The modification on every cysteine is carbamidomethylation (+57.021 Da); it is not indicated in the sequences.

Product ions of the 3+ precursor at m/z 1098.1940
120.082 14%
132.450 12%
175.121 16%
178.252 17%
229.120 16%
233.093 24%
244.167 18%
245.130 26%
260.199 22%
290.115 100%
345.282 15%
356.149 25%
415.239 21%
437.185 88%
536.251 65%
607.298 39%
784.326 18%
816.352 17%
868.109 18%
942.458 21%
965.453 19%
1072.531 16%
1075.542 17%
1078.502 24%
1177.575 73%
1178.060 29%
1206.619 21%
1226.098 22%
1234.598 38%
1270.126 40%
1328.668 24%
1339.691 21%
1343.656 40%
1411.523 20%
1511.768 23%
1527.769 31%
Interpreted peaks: 120.082 = imm F, 229.120 = internal-DL, 233.093 = b2, 260.199 = y2, 290.115 = b3, 356.149 = internal-PEE, 437.185 = b4, 536.251 = b5, 607.298 = b6, 1177.575 = y22++, 1226.098 = y23-NH3++, 1234.598 = y23++, 1270.126 = y24++, 1328.668 = y12, 1343.656 = y25++, 1527.769 = y14
Proposed sequence: [+27.9949]-GFGFVAFANPEEAETAVQALHDSTIEGTDLK
P(correct): 40%
Alternatives: none

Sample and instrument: The sample was prepared from Caenorhabditis elegans. The sample: material: whole body; genotype: wild type; treatment: Escherichia coli OP50 (control); time: 12 h post L4 (young adult); medium: peptone-free medium plates. enzyme=trypsin. Acquired on Orbitrap Fusion Lumos with HCD.